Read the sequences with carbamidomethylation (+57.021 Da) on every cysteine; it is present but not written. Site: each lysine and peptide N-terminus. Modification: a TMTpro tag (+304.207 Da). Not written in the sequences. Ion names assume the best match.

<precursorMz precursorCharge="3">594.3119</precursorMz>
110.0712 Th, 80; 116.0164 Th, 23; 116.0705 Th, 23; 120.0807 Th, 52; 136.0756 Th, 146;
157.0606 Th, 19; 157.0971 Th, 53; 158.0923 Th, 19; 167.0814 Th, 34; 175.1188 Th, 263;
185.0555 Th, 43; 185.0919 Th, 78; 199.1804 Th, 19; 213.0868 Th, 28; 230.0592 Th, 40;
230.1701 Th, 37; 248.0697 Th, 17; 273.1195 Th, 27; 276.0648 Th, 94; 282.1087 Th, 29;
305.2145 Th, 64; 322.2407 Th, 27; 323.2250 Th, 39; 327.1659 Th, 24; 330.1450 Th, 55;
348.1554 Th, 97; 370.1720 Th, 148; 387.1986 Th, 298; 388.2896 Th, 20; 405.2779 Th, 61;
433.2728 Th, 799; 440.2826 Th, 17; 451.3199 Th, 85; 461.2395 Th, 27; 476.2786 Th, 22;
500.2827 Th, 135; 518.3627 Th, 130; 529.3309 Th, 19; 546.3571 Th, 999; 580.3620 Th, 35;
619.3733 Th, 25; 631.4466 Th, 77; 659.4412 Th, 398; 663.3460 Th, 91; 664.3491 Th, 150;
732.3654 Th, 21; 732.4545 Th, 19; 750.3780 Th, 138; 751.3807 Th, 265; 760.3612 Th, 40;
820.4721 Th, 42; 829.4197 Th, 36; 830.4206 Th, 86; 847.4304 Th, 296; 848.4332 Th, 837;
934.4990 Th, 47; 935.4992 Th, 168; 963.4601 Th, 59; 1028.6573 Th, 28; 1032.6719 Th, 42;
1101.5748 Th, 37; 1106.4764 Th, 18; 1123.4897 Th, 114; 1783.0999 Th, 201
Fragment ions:
| m/z | ion |
|---|---|
| 175.1188 | y1 +R |
| 387.1986 | y3 +PD |
| 500.2827 | y4 +I |
| 663.3460 | y5 +Y |
| 750.3780 | y6 +S |
| 847.4304 | y7 +P |
| 433.2728 | b1 +Q |
| 546.3571 | b2 +L |
| 659.4412 | b3 +I |
| 934.4990 | b5 +CD |
| 158.0923 | y1-17 |
| 273.1195 | y2-17 |
| 370.1720 | y3-17 |
| 732.3654 | y6-18 |
| 829.4197 | y7-18 |
| 529.3309 | b2-17 |
| 405.2779 | a1 |
| 518.3627 | a2 |
| 631.4466 | a3 |
| 157.0971 | int PS-28 |
| 167.0814 | int PS-18 |
| 185.0919 | int PS |
| 213.0868 | int DP |
| 248.0697 | int CD-28 |
| 276.0648 | int CD |
| 330.1450 | int PSY-18 |
| 348.1554 | int PSY |
| 461.2395 | int PSYI |
| 136.0756 | imm(Y) |
| 305.2145 | whole tag |
Assignment: QLICDPSYIPDR
Confidence: 99%
Mods: only the fixed ones | Elemental formula: C72[13C]7H126N18[15N]2O24S | Mass error: -0.6 ppm | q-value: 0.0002 | Source protein: Rab GDP dissociation inhibitor alpha (Gdi1, P50398) | Position in protein: 279-290 | Protein's organism: Rattus norvegicus

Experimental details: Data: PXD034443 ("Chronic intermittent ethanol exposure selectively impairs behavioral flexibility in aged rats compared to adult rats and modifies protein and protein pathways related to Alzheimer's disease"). The sample comes from Rattus norvegicus. Recorded for this sample: material: hippocampus; time: young adult (8 weeks old at start); tmt mix: ethanol gavage and water gavage rats; fraction: 22. Proteolysis was carried out with trypsin. Acquired on Q Exactive HF.